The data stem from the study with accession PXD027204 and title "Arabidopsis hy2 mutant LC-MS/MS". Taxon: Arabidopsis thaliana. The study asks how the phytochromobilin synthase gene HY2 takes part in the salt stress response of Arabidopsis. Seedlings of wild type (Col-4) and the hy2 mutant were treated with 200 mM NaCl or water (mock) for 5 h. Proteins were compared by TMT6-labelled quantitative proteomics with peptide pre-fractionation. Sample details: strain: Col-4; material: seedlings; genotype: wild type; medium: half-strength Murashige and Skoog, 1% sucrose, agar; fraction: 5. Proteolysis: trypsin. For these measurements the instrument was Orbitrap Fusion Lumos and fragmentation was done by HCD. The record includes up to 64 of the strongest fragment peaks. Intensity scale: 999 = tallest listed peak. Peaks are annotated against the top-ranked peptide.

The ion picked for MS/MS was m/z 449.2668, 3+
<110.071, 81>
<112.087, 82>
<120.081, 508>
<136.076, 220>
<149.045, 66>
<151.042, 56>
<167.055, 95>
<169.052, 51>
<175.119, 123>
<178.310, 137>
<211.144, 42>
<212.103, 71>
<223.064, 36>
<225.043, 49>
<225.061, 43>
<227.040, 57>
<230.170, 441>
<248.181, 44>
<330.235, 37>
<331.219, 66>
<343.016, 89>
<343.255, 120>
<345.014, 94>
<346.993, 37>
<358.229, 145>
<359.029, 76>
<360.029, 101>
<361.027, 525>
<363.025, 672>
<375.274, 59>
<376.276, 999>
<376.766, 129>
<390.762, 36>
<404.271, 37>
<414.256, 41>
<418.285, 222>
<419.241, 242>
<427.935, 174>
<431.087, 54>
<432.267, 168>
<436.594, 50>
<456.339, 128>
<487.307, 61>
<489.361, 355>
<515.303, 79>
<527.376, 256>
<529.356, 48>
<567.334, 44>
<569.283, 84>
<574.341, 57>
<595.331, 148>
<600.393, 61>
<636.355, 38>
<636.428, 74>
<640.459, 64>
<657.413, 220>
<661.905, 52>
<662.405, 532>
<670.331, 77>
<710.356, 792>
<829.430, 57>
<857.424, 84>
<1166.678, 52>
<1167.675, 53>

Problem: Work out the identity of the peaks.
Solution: 120.08 immonium F; 136.08 immonium Y; 230.17 whole tag; 331.22 b1+; 376.28 y1+; 404.27 a2+; 414.26 b2-H2O+; 432.27 b2+; 489.36 y2+; 567.33 a3+; 595.33 b3+; 636.43 y3+; 710.36 b4+; 829.43 a5+; 857.42 b5+

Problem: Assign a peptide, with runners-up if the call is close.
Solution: [+229.1629]-TTYDFIK[+229.1629], firm